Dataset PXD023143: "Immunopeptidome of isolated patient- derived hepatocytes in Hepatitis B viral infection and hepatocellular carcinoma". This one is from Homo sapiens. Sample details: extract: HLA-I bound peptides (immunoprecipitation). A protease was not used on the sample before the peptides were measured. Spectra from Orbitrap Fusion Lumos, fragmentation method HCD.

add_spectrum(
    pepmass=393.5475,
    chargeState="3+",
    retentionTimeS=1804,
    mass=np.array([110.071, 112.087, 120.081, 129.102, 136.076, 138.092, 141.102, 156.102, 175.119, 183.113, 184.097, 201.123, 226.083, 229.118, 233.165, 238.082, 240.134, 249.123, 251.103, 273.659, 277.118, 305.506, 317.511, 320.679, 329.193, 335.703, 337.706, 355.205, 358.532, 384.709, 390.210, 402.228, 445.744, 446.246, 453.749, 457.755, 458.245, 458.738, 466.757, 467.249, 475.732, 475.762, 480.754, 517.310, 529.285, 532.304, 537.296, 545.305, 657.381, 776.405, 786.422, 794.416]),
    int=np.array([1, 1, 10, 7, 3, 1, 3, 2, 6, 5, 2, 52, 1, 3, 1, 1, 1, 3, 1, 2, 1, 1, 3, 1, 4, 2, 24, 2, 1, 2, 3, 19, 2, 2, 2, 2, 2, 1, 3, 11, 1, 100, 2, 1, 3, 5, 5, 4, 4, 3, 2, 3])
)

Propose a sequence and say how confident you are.
1. DLFEKRTNR [0.99]

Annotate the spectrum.
m/z 112.087: immonium R-NH3
m/z 120.081: immonium F
m/z 175.119: y1
m/z 201.123: a2
m/z 229.118: b2
m/z 249.123: FE-CO internal
m/z 273.659: y4²⁺
m/z 277.118: FE internal
m/z 317.511: y7³⁺
m/z 329.193: y5-NH3²⁺
m/z 337.706: y5²⁺
m/z 355.205: y8³⁺
m/z 390.210: y3
m/z 402.228: y6²⁺
m/z 445.744: b7²⁺
m/z 446.246: b7²⁺+i
m/z 466.757: y7-H2O²⁺
m/z 467.249: y7-NH3²⁺
m/z 475.762: y7²⁺
m/z 529.285: y4-NH3
m/z 532.304: y8²⁺
m/z 657.381: y5-NH3
m/z 786.422: y6-NH3